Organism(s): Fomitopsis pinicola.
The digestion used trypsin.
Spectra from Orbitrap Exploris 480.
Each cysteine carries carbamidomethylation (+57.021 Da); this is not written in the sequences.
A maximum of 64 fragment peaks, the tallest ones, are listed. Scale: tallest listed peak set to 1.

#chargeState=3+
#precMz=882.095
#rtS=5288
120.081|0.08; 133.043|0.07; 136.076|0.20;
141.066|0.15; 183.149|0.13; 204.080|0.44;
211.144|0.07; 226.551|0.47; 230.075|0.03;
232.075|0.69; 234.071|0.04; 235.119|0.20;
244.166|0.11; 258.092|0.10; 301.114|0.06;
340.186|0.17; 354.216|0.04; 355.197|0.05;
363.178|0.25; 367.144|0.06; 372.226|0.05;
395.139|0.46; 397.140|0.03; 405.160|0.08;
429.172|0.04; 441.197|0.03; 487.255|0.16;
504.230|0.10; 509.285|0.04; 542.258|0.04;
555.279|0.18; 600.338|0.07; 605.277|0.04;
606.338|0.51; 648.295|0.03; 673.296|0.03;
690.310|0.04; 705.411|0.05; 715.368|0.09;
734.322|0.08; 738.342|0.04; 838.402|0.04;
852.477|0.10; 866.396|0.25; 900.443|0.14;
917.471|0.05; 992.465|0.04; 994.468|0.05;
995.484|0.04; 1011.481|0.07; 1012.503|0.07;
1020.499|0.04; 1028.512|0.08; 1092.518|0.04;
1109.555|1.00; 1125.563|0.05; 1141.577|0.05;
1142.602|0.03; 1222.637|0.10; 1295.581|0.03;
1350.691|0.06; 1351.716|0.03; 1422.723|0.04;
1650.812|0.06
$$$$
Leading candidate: CAYPIEFIDNAQIPCFVPHQPK
Reliability: 99%
Mods: only the fixed ones | Molecular formula: C121H178N30O33S2 | Theoretical neutral mass: 2643.2614 Da | Explained intensity: 80% | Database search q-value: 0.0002 | Observed mass: 2643.263 Da | Residues whose order the peaks leave open: C1-A2, P4-I5, F7-I8, D9-A11, P21-K22
Labelled peaks: 1109.56 y9+, 232.08 b2+, 606.34 y5+, 395.14 b3+, 204.08 a2+, 363.18 internal PHQ, 136.08 Y immonium, 235.12 internal PH, 555.28 y9++, 340.19 internal PIE, 487.26 internal PIEF, 183.15 internal PI-CO, 244.17 y2+, 1222.64 y10+, 258.09 internal PC, 504.23 internal PCFV, 852.48 y7+, 715.37 internal PIEFID, 734.32 b6+, 405.16 internal PCF, 120.08 F immonium, 133.04 a1+, 211.14 internal PI, 1012.50 y8+, 600.34 internal PIEFI, 1011.48 y17-H2O++, 301.11 internal DNA, 1650.81 y14+, 1350.69 y11+, 367.14 a3+, 355.20 y3-NH3+, 705.41 y6+, 1125.56 y19++, 994.47 b8+, 372.23 y3+, 509.29 y4+, 738.34 internal PCFVPH, 1092.52 y9-NH3+, 354.22 y3-H2O+, 605.28 b5+, 1020.50 y17++, 429.17 internal DNAQ, 995.48 y8-NH3+, 230.08 internal DN